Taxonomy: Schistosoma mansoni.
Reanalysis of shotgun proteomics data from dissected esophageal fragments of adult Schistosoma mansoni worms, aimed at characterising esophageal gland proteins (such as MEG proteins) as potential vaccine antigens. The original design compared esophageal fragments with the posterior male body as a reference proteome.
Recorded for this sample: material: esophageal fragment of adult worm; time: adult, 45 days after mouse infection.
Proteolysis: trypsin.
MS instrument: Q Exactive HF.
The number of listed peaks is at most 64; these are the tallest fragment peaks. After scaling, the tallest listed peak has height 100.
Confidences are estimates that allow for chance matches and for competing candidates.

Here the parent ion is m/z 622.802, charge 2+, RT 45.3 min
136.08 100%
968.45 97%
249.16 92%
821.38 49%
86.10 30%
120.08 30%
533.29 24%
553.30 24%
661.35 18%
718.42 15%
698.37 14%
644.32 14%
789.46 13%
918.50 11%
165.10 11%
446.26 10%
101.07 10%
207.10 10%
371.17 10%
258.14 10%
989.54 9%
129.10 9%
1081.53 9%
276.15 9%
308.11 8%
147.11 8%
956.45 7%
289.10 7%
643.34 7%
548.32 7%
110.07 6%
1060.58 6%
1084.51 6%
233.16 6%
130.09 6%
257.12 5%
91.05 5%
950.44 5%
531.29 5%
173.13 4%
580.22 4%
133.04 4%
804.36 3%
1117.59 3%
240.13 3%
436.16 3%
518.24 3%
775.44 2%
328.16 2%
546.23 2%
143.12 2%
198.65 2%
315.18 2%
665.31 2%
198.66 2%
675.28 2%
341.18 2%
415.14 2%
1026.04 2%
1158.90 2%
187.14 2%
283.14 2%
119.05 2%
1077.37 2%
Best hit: YLFC(+57.02)QSGIEK
Confidence in the match: almost certain
Not ruled out: none found
PTMs: carbamidomethylation on C4
Elemental formula: C56H85N13O17S
Matched intensity: 72%
Protein: PID domain-containing protein (G4LX29)
Organism: Schistosoma mansoni
Interpreted peaks:
136.08 100% Y immonium
968.45 97% y8
249.16 92% a2
821.38 49% y7
86.10 30% L/I immonium
120.08 30% F immonium
533.29 24% y5
553.30 24% ?
661.35 18% y6
718.42 15% ?
698.37 14% ?
644.32 14% y6-NH3
789.46 13% ?
918.50 11% ?
165.10 11% ?
446.26 10% y4
101.07 10% Q immonium
207.10 10% ?
371.17 10% ?
258.14 10% y2-H2O
989.54 9% ?
129.10 9% y1-H2O
1081.53 9% y9
276.15 9% y2
308.11 8% int. FC(+57.02)
147.11 8% y1
956.45 7% ?
289.10 7% int. C(+57.02)Q
643.34 7% y6-H2O
548.32 7% ?
110.07 6% ?
1060.58 6% ?
1084.51 6% ?
233.16 6% ?
130.09 6% y1-NH3
257.12 5% ?
91.05 5% ?
950.44 5% y8-H2O
531.29 5% ?
173.13 4% ?
580.22 4% ?
133.04 4% C(cam) immonium
804.36 3% y7-NH3
1117.59 3% ?
240.13 3% ?
436.16 3% int. FC(+57.02)Q
518.24 3% ?
775.44 2% ?
328.16 2% ?
546.23 2% ?
143.12 2% ?
198.65 2% ?
315.18 2% ?
665.31 2% ?
198.66 2% ?
675.28 2% ?
341.18 2% ?
415.14 2% ?
1026.04 2% ?
1158.90 2% ?
187.14 2% ?
283.14 2% ?
119.05 2% ?
1077.37 2% ?